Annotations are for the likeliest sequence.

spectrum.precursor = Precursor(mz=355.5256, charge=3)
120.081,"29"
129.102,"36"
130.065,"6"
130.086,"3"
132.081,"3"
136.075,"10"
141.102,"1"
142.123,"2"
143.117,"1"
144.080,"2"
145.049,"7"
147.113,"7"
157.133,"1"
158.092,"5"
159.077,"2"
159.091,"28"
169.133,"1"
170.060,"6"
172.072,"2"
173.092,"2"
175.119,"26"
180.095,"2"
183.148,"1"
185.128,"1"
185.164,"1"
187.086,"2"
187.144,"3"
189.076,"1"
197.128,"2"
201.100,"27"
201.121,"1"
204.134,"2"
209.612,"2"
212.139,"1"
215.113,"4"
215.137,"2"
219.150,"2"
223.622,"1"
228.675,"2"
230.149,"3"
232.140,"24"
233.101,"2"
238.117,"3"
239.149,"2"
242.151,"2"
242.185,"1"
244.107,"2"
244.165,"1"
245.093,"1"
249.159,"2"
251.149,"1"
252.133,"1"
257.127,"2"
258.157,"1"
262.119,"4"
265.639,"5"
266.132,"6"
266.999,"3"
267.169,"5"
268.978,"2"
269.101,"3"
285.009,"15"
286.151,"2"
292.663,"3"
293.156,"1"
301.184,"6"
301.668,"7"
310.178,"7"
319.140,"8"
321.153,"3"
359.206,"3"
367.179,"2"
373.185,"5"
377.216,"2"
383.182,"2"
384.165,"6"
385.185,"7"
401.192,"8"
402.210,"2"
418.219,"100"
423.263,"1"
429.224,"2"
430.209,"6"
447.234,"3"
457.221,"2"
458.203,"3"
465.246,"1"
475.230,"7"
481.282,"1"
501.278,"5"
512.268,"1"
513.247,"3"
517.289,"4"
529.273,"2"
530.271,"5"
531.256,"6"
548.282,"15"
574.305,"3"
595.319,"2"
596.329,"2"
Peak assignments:
mz,ion
175.119,y1 +R
232.140,y2 +G
418.219,y3 +W
209.612,y3++
517.289,y4 +V
574.305,y5 +G
230.149,b2 +TK
377.216,b3 +F
548.282,b5 +NG
158.092,y1-NH3
215.113,y2-NH3
401.192,y3-NH3
201.100,y3-NH3++
212.139,b2-H2O
359.206,b3-H2O
530.271,b5-H2O
531.256,b5-NH3
265.639,b5-H2O++
266.132,b5-NH3++
172.072,int. NG
244.107,int. WG
262.119,int. FN
319.140,int. FNG
447.234,int. KFNG
457.221,int. NGVW
120.081,immonium F
159.091,immonium W
Peptide: TKFNGVWGR
ID confidence: 98%
Alternative assignments: none close
Elemental formula: C49H73N15O12; Error: -1.3 ppm; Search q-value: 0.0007; Order not shown by the fragments: T1-K2

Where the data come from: Proteolysis was carried out with trypsin. Recorded with HCD fragmentation (instrument: Q Exactive HF).